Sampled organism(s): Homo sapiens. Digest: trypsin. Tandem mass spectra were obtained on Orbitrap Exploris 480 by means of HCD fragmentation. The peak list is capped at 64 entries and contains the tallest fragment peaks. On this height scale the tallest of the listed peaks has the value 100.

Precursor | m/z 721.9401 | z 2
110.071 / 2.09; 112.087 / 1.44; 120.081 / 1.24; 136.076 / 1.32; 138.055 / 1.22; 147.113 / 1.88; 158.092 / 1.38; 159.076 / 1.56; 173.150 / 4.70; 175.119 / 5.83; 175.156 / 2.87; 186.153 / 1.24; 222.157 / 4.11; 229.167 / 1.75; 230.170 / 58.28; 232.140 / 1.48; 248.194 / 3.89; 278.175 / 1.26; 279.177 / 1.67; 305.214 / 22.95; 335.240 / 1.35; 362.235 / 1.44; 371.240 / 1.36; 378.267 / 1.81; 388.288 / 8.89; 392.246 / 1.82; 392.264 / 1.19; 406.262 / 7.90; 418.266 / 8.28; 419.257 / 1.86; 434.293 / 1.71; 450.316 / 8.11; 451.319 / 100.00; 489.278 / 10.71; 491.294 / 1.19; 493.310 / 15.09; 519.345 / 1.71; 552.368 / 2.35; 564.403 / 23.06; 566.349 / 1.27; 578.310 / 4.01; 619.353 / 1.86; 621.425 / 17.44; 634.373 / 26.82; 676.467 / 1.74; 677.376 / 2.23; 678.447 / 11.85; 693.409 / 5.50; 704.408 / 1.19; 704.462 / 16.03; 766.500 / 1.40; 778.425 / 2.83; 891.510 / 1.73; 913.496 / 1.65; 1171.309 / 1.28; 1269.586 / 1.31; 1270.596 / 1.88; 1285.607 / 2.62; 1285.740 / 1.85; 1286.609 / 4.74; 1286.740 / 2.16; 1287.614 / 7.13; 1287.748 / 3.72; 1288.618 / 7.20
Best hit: (tmtpro)-SGEVTLTK(tmtpro), 99%
Chemical formula: C51[13C]14H113N11[15N]4O20; Share of listed intensity explained: 31%; Order taken from the database: G2-E3
Fragment ions: cleaved tag at 305.214; b1 at 392.246; y1-NH3 at 434.293; y1 at 451.319; y2 at 552.368; b3 at 578.310; b4 at 677.376; y4 at 766.500; b5 at 778.425; b6 at 891.510